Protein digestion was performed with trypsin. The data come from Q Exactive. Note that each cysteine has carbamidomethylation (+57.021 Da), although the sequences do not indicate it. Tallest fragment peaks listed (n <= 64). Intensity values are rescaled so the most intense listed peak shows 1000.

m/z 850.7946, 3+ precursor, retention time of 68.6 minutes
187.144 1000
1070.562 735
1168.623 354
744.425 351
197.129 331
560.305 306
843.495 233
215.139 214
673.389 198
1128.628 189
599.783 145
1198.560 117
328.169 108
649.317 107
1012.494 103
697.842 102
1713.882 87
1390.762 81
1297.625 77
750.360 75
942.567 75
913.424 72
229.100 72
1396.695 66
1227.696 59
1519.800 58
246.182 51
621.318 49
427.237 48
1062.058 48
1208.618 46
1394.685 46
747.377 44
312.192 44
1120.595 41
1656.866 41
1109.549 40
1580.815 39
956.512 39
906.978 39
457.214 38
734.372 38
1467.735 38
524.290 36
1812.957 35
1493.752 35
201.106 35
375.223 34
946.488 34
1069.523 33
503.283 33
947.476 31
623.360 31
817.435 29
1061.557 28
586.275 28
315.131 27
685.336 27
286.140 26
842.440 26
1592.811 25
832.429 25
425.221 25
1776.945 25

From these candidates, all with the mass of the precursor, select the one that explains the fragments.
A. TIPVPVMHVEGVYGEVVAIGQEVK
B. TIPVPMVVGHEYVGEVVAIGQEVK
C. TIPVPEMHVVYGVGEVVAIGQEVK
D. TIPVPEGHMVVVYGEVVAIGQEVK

Answer: B
Matched b and y fragment ions: 16 for A, 21 for B, 14 for C and 15 for D.

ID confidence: high, 99%
Explained peaks: 187.144: a2; 197.129: b2-H2O; 201.106: internal PM-CO; 215.139: b2; 229.100: internal PM; 246.182: y2; 286.140: internal VGE; 312.192: b3; 315.131: internal GQE; 328.169: internal VPM; 375.223: y3; 425.221: internal PVPM; 427.237: internal VPMV; 503.283: y4; 524.290: internal PVPMV; 560.305: y5; 621.318: internal PMVVGH; 623.360: internal PVPMVV; 673.389: y6; 744.425: y7; 843.495: y8; 906.978: y17 2+; 942.567: y9; 956.512: y18 2+; 1061.557: y20-H2O 2+; 1062.058: y20-H2O 2+ M+1; 1070.562: y20 2+; 1128.628: y11; 1168.623: y22 2+; 1227.696: y12; 1390.762: y13; 1519.800: y14; 1656.866: y15; 1713.882: y16; 1812.957: y17